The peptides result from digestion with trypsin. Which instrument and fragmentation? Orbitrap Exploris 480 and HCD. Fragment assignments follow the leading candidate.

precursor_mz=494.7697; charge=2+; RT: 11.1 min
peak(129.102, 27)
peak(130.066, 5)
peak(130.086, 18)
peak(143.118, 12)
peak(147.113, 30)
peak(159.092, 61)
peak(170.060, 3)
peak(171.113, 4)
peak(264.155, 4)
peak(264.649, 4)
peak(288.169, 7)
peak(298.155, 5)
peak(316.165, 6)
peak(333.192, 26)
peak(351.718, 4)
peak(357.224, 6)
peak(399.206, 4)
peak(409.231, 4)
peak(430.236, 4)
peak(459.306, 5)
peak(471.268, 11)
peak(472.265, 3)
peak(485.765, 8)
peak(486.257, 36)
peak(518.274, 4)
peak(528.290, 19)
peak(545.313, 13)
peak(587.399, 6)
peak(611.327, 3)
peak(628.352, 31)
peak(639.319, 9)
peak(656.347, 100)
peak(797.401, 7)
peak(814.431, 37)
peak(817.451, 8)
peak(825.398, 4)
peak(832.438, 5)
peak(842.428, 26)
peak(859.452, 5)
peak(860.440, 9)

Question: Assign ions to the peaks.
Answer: y1 147.113, y2 333.192, y4 518.274, y7 832.438, b3 357.224, b4 471.268, b5 528.290, b5 2+ 264.649, b6 656.347, b7 842.428, y1-H2O 129.102, y1-NH3 130.086, y2-NH3 316.165, b6-NH3 639.319, b7-NH3 825.398, a6 628.352, a7 814.431, p-H2O 2+ 485.765, p-NH3 2+ 486.257, immonium W 159.092

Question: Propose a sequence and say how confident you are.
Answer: RSLNGQWK, 0.99

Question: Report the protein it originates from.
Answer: beta-galactosidase (Amuc_0824, B2UQC2), residues 78 to 85.

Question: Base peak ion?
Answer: At m/z 656.347: b6, corresponding to the first 6 residues (RSLNGQ), charge 1+.

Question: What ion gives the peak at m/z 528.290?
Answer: Identity of m/z 528.290: b5 - the first 5 residues (RSLNG), charge 1+.

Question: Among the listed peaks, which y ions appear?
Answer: y1, y2, y4 and y7.